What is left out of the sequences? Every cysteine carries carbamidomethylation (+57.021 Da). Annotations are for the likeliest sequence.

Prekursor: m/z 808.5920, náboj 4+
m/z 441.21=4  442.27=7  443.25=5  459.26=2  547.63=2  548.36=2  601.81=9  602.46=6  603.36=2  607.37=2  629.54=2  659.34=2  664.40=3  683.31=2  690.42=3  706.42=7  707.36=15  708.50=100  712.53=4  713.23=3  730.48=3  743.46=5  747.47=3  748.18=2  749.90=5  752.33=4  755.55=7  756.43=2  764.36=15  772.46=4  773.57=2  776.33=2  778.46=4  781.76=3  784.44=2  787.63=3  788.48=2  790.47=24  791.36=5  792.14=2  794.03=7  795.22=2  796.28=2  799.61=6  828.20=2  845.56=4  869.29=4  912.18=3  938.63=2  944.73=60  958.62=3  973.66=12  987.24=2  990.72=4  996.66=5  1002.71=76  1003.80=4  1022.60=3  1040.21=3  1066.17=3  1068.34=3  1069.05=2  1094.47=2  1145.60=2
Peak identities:
y6: 683.31
y25(3+): 944.73
y26(3+) or b9: 973.66
y27(3+): 1002.71
Leading candidate: LLSSPEACN(+0.98)QSGACTWCHGACLSGDQAHR
Confidence: 55%
Next best: LLSSPEACNQ(+0.98)SGACTWCHGACLSGDQAHR 15%
Positional isomers that this scan does not fully resolve.

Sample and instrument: The sample was taken from Homo sapiens. Sample conditions: method: Orbitrap Fusion Lumos, trypsin digest, CID. Digestion was done with trypsin. Ions fragmented via CID. Low-resolution MS/MS; allow 0.5 m/z on fragment masses.